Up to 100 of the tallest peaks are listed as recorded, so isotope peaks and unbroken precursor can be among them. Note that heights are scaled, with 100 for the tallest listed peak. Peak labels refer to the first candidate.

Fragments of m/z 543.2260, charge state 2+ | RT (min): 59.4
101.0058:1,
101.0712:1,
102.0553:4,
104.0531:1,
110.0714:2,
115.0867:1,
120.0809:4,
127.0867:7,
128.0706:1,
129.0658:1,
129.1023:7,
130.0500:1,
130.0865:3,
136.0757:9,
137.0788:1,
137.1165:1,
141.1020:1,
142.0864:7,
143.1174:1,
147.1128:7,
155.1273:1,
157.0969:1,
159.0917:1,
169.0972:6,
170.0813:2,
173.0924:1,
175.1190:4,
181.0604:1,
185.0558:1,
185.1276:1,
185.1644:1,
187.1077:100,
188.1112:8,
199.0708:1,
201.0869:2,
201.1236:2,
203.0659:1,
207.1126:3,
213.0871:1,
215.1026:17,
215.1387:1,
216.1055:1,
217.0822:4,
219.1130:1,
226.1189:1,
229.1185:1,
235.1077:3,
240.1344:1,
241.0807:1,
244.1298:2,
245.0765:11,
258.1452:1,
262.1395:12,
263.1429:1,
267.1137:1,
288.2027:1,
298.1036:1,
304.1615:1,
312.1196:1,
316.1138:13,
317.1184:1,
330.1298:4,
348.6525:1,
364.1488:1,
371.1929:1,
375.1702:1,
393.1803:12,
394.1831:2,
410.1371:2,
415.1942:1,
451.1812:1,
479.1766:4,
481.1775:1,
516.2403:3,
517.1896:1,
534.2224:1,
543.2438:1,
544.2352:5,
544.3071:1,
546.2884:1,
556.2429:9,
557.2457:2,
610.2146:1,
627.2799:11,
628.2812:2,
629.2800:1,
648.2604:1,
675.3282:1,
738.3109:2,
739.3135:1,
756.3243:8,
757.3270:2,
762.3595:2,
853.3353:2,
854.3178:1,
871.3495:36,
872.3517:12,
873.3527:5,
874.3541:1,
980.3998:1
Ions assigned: a2 = 187.11; y7 = 871.35; b2 = 215.10; int. DEA = 316.11; y2 = 262.14; y7+i = 872.35; y3 = 393.18; y5 = 627.28; int. DE = 245.08; y4 = 556.24; imm Y = 136.08; a2+i = 188.11; y6 = 756.32; y1-H2O = 129.10; y1 = 147.11; y7+2i = 873.35; int. DEAY = 479.18; imm E = 102.06; int. DE-CO = 217.08; b3 = 330.13; y1-NH3 = 130.09; int. AY = 235.11; int. AY-CO = 207.11; y6+i = 757.33; y5+i = 628.28; int. YMN(deam) = 410.14; y7-H2O = 853.34; y2-H2O = 244.13; int. EA = 201.09; y3+i = 394.18; y4+i = 557.25; y6-H2O = 738.31; imm M = 104.05; b2+i = 216.11; int. AYMN(deam) = 481.18; int. DEA+i = 317.12; y3-H2O = 375.17; y5+2i = 629.28; y7+3i = 874.35; b3-H2O = 312.12; int. EA-CO = 173.09; y7-NH3 = 854.32; int. EAY = 364.15; y6-H2O+i = 739.31; int. DEA-H2O = 298.10; imm Y+i = 137.08; precursor-H2O^2 = 534.22; y2+i = 263.14
Peptide: DVDEAYMN(deam)K, 0.99
Chemical formula: C45H68N10O19S | Calculated mass: 1084.4383 Da | Precursor error: -0.8 ppm | Intensity explained: 80% | Neutral mass: 1084.437 Da | Residues the ladder does not order: D1-V2

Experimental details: In terms of species, the sample is from Homo sapiens. Recorded for this sample: material: prostate tissue, formalin-fixed paraffin-embedded; method: Super-SILAC spike-in standard, SAX fractionation, Q Exactive; extract: whole cell protein extract, FASP digest. Protein cleavage by trypsin. Fragmentation: HCD.